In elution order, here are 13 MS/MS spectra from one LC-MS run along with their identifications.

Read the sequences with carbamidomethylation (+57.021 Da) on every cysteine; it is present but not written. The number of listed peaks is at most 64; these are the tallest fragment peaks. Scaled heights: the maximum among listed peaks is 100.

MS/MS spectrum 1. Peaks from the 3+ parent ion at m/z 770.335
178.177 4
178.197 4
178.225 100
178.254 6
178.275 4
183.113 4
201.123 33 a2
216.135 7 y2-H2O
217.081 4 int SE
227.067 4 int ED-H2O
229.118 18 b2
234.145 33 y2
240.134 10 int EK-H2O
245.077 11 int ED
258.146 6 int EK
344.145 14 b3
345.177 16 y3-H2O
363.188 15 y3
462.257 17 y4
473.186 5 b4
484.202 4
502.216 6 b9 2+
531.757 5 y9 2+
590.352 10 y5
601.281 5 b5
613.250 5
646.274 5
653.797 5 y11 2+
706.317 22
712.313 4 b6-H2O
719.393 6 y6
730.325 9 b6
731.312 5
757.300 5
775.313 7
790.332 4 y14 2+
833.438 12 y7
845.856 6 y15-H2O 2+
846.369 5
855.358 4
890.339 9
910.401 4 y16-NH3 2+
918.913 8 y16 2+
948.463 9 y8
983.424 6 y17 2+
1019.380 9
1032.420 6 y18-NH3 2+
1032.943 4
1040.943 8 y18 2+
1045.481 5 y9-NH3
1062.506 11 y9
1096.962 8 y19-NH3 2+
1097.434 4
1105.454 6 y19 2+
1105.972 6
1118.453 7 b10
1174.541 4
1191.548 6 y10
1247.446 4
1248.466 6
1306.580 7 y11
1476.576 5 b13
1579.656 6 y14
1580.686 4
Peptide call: VEDEKEGSEDENDNEKVESK (99%)
Modified residues: none
Share of listed intensity explained: 61%

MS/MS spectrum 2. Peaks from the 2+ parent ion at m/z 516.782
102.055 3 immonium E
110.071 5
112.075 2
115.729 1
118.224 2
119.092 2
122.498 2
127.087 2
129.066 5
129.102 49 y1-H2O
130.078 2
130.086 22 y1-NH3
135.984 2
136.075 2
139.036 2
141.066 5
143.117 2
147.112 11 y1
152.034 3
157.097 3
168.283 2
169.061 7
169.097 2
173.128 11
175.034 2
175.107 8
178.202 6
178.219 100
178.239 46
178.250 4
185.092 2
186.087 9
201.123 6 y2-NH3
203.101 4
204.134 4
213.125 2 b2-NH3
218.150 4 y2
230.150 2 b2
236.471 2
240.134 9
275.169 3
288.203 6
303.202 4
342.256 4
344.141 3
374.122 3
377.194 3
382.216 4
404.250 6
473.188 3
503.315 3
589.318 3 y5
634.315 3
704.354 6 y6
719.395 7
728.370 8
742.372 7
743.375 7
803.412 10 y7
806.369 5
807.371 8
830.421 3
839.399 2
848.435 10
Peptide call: TKVDEELAK (90%)
Modified residues: none
Share of listed intensity explained: 25%

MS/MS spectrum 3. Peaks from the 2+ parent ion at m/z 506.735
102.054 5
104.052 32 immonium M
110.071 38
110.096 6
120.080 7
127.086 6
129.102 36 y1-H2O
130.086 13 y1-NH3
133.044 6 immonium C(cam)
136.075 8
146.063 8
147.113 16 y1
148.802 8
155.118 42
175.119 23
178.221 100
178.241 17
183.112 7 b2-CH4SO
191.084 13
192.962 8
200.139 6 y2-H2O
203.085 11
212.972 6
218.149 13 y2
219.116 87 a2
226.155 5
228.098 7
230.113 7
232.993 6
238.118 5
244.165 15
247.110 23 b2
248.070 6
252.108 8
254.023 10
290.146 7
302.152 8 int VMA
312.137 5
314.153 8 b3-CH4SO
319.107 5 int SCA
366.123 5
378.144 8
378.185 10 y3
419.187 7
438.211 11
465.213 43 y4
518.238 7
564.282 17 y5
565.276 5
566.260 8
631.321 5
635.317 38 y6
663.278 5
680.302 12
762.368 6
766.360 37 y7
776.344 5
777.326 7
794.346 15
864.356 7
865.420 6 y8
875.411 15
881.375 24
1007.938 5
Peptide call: M(ox)VMAVSCAK (99%)
Modified residues: oxidation on M1
Share of listed intensity explained: 43%

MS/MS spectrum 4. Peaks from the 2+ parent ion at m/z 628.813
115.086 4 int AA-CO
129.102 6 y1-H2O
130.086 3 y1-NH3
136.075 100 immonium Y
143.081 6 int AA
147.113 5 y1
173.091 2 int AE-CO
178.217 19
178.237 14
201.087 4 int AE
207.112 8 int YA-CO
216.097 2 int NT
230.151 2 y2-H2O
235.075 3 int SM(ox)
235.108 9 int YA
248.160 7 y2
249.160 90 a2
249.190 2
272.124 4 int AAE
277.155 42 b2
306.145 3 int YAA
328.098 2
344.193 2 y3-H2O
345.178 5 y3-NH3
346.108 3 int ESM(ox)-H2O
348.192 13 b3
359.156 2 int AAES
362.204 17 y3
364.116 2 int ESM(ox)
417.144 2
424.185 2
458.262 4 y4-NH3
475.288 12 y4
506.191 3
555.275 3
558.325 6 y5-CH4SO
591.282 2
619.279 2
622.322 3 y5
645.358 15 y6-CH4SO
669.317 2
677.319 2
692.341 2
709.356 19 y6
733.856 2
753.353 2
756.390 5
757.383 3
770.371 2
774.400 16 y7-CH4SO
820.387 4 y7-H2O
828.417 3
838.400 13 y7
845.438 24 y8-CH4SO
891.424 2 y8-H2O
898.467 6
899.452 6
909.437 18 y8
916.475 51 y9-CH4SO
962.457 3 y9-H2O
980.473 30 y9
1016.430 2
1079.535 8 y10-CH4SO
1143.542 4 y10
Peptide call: LYAAESM(ox)LNTK (99%)
Modified residues: oxidation on M7
Share of listed intensity explained: 87%

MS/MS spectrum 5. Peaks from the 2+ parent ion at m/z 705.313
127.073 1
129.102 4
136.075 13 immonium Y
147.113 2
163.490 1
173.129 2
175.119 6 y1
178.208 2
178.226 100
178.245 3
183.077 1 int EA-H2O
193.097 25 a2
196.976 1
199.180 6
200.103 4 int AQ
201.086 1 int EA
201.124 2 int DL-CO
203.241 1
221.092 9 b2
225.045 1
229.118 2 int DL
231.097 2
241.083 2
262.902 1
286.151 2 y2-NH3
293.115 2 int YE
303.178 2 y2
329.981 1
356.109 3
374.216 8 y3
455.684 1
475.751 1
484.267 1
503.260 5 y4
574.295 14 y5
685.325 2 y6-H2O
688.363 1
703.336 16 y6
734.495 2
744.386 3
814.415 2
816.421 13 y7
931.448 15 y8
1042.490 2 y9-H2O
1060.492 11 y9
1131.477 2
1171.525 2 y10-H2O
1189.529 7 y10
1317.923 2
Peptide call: GYEEDLEAEAQR (99%)
Modified residues: none
Share of listed intensity explained: 52%

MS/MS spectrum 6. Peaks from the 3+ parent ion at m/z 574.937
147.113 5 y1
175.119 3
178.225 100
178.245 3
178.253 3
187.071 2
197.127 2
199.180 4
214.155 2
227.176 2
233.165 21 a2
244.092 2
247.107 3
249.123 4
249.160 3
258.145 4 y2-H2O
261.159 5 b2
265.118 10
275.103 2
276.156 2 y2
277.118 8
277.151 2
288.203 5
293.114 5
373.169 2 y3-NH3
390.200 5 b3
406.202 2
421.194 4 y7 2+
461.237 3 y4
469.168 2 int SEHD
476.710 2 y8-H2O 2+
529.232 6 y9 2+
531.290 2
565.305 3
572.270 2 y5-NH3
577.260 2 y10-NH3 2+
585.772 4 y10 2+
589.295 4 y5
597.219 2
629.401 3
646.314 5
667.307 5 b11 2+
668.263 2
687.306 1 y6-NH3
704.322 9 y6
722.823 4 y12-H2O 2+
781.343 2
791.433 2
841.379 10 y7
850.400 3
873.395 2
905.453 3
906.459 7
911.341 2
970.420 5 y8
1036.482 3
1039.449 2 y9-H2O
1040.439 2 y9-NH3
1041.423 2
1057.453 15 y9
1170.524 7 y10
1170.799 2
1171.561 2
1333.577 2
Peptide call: LFEYLSEHDQANEK (99%)
Modified residues: none
Share of listed intensity explained: 38%

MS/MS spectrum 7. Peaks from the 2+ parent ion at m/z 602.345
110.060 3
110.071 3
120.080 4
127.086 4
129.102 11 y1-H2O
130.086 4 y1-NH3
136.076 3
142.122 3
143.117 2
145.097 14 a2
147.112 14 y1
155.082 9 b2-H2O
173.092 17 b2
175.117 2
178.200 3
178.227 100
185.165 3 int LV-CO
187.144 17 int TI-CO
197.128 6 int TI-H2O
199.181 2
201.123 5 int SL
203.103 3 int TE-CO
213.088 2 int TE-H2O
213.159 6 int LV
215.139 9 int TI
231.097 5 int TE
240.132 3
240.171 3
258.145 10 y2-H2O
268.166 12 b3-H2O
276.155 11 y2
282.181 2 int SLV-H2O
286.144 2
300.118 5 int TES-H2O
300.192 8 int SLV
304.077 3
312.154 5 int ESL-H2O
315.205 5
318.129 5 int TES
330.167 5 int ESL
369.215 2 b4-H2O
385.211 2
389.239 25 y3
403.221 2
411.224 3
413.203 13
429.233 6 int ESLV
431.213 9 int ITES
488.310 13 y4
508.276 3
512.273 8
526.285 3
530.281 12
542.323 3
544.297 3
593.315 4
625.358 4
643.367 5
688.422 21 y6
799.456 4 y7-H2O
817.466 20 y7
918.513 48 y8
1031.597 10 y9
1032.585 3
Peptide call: ATITESLVIEK (99%)
Modified residues: none
Share of listed intensity explained: 62%

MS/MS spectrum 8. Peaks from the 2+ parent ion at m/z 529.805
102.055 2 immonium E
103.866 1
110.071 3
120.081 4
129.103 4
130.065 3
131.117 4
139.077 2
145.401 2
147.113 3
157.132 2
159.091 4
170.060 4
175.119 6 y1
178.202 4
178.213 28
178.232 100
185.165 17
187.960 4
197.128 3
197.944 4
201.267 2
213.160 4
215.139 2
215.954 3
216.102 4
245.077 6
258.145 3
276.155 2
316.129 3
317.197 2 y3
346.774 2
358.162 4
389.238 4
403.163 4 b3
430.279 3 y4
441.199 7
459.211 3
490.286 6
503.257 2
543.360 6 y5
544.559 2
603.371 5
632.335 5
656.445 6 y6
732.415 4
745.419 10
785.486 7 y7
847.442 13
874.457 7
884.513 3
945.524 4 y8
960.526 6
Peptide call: LCEILLAAR (90%)
Modified residues: only the fixed ones
Share of listed intensity explained: 12%

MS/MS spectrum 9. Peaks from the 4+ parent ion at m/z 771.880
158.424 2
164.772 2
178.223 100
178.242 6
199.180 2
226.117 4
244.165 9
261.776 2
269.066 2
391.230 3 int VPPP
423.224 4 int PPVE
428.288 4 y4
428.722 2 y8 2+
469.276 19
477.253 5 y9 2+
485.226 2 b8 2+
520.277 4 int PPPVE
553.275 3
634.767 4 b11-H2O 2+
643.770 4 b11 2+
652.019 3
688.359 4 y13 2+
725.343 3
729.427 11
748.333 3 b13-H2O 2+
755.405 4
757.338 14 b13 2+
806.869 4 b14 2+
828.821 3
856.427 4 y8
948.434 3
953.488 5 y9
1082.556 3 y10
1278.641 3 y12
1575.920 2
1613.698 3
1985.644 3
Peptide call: ARTDHM(ox)IQDDSLNVPPPVEPPTDDPIAK (90%)
Modified residues: oxidation on M6
Share of listed intensity explained: 28%

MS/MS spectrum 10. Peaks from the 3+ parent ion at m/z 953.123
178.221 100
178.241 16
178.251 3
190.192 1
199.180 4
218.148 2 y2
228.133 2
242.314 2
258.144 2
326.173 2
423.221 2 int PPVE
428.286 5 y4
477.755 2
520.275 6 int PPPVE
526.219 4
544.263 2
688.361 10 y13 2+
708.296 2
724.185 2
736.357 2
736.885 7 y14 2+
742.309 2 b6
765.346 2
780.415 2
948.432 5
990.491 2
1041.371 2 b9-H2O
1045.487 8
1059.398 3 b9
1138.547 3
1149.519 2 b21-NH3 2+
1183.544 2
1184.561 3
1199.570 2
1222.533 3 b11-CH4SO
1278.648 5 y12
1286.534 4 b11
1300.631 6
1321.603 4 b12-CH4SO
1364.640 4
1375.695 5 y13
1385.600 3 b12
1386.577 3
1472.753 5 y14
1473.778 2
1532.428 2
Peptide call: TDHM(ox)IQDDSLNVPPPVEPPTDDPIAK (90%)
Modified residues: oxidation on M4
Share of listed intensity explained: 27%

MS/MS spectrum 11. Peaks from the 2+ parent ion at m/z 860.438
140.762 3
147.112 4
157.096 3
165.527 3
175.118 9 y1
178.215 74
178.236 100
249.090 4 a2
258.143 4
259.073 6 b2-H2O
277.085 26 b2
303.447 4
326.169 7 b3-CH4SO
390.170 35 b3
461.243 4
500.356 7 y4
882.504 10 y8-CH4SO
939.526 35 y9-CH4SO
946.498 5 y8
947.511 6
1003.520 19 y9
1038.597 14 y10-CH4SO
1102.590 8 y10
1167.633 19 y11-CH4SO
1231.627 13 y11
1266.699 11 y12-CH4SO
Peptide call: M(ox)ELVEVGPSM(ox)DLVIR (99%)
Modified residues: oxidation on M1 and oxidation on M10
Share of listed intensity explained: 53%

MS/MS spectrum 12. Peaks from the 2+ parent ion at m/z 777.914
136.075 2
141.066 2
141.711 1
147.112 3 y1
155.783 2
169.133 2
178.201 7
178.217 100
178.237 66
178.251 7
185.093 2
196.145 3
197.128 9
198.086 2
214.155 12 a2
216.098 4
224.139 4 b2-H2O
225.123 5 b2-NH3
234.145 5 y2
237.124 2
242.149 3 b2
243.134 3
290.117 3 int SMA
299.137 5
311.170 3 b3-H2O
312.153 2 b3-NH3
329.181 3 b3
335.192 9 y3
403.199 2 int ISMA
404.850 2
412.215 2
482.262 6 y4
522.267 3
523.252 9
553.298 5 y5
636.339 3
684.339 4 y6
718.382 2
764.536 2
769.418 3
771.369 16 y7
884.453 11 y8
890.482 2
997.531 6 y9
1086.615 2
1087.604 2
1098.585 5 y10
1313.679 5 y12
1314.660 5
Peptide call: QLSQTLISMAFTSK (99%)
Modified residues: none
Share of listed intensity explained: 30%

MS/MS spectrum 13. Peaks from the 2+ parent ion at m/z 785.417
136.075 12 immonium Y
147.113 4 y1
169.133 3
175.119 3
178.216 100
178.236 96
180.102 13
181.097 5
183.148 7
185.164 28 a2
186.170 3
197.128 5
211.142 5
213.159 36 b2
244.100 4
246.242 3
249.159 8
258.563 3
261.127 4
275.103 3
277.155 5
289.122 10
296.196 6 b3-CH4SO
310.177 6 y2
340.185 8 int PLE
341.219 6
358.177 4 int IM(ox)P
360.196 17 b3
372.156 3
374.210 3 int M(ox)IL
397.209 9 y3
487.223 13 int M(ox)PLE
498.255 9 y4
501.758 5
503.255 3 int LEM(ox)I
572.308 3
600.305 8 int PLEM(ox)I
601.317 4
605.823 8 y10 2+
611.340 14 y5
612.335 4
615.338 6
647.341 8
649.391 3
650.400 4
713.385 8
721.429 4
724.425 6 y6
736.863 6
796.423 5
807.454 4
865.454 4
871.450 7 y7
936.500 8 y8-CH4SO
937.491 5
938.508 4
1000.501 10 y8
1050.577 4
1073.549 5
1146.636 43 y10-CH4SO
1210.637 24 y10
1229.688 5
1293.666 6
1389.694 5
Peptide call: VIM(ox)PLEM(ox)ILTSYK (99%)
Modified residues: oxidation on M3 and oxidation on M7
Share of listed intensity explained: 42%

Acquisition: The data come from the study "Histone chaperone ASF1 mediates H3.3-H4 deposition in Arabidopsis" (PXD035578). Origin (species): Arabidopsis thaliana. Co-immunoprecipitation of epitope-tagged ASF1 from young inflorescences; urea digestion with Lys-C and trypsin; C18 desalting; 140 min nano-LC gradient on an in-house ReproSil C18 column; Orbitrap Fusion/Lumos MS/MS. Sample details: strain: Col-0; method: IP-MS, 140 min gradient, Orbitrap. Peptides were generated by digestion with trypsin. Fragmentation used: HCD.